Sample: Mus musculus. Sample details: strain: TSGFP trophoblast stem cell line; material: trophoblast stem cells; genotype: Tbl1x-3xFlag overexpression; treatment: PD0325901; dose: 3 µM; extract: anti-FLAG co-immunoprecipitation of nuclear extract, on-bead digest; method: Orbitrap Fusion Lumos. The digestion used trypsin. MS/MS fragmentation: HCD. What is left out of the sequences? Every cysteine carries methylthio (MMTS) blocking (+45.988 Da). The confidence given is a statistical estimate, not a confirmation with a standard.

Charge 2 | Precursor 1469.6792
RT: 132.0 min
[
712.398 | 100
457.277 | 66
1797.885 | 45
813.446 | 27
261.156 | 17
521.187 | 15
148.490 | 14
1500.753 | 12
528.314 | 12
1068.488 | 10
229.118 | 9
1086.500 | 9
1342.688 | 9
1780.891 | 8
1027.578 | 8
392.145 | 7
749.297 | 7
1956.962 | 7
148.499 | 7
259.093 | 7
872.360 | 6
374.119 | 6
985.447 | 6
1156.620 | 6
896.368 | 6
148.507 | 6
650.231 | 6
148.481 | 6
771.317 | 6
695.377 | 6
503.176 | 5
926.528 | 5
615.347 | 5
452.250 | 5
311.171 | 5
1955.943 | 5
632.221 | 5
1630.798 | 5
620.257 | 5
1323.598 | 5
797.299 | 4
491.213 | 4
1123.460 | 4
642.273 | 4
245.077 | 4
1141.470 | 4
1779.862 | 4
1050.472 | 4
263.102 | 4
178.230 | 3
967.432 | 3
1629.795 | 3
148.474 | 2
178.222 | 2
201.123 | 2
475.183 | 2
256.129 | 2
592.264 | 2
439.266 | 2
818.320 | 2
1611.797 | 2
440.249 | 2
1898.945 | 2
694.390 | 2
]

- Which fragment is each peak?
  261.156: y2, 457.277: y4, 528.314: y5, 615.347: y6, 712.398: y7, 813.446: y8, 926.528: y9, 1027.578: y10, 1156.620: y11, 1342.688: y13, 1500.753: y15, 1629.795: y16, 1797.885: y18, 1898.945: y19, 1955.943: y20, 229.118: b2, 491.213: b4, 620.257: b5, 749.297: b6, 896.368: b7, 1141.470: b10, 439.266: y4-H2O, 440.249: y4-NH3, 694.390: y7-H2O, 695.377: y7-NH3, 1611.797: y16-H2O, 1779.862: y18-H2O, 1123.460: b10-H2O, 201.123: a2, 592.264: a5, 245.077: internal DE, 256.129: internal GTP, 259.093: internal EE, 263.102: internal FD, 311.171: internal PVN, 374.119: internal DEE, 392.145: internal EFD, 452.250: internal PSAPV, 521.187: internal EFDE, 1630.798: y16 M+1, 1956.962: y20 M+1

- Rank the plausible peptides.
  VEFDEEFSGTPAEGTGEETLTPSAPVNK
Estimated confidence: 99%

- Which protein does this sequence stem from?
  DNA topoisomerase 2-beta (Top2b, Q64511), residues 1260 to 1287.

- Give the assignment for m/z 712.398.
  The peak at m/z 712.398 comes from y7, that is, the last 7 residues (PSAPVNK), charge 1+.

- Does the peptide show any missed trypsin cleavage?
  No.

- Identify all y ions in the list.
  y2, y4, y5, y6, y7, y8, y9, y10, y11, y13, y15, y16, y18, y19 and y20.